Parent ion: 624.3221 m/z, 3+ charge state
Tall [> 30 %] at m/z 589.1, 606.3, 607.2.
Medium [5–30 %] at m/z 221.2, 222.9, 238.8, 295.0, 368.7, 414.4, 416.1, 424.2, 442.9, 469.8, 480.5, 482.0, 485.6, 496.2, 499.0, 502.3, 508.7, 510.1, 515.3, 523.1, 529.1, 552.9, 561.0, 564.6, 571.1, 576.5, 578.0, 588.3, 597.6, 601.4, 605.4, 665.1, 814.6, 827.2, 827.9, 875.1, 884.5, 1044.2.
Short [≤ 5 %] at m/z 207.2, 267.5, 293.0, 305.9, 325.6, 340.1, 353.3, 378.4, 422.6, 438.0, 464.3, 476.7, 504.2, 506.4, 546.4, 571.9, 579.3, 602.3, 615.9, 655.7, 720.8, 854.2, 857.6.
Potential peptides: {"GSVTFHC[Propionamide]ALGPEVANVAK": "unlikely, 35%"}
Fragment annotation: 502.3 is y5, 884.5 is y9, 442.9 is y9^2, 814.6 is y15^2, 605.4 is y17^3, 414.4 is y8^2 or y4-NH3

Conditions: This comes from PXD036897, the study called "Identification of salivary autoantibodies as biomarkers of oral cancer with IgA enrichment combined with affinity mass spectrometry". Sample: Homo sapiens. Sample details: run type: fraction series; strain: OECM-1 and SCC4 cell lysate (mixed); material: antigens immunoprecipitated with salivary IgA; treatment: pull-down with pooled salivary IgA (peptide M beads); extract: SDS-PAGE in-gel tryptic digest; fraction: gel slice 04. Protein digestion was performed with trypsin. Instrument = LTQ Orbitrap XL; fragmentation = CID. Fragment masses are of low resolution, good to about 0.5 m/z.